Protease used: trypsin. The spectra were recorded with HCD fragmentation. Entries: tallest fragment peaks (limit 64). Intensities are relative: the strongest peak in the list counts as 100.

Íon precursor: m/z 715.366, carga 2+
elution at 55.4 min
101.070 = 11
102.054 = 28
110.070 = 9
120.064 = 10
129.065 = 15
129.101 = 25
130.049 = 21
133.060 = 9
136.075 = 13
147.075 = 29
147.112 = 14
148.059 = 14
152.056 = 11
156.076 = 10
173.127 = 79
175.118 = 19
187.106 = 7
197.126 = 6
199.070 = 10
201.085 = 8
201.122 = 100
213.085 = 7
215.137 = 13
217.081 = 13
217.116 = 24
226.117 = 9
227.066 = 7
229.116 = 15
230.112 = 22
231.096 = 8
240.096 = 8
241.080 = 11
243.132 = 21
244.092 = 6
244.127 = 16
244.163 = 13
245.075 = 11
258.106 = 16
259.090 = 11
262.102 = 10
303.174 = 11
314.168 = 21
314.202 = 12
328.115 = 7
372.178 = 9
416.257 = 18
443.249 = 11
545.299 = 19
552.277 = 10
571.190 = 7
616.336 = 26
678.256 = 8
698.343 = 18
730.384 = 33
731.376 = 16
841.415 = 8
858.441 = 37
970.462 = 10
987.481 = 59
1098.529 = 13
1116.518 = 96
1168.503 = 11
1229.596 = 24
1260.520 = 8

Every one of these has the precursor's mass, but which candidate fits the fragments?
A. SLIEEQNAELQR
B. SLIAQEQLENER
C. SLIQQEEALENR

SLIEEQNAELQR, labeled A.

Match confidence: almost certain, 99%
Ions assigned:
b2	201.122
y9	1116.518
a2	173.127
y8	987.481
y7	858.441
y6	730.384
immonium E	102.054
y5	616.336
y10	1229.596
int. EQ-CO	230.112
int. IE	243.132
int. AEL	314.168
y4	545.299
y1	175.118
y3	416.257
int. EQ	258.106
y9-H2O	1098.529
int. IE-CO	215.137
b3	314.202
y2	303.174
int. EE	259.090
int. EE-H2O	241.080
immonium Q	101.070
b4	443.249
y8-NH3	970.462
int. AE	201.085
int. EE-CO	231.096
int. EQ-H2O	240.096
y7-NH3	841.415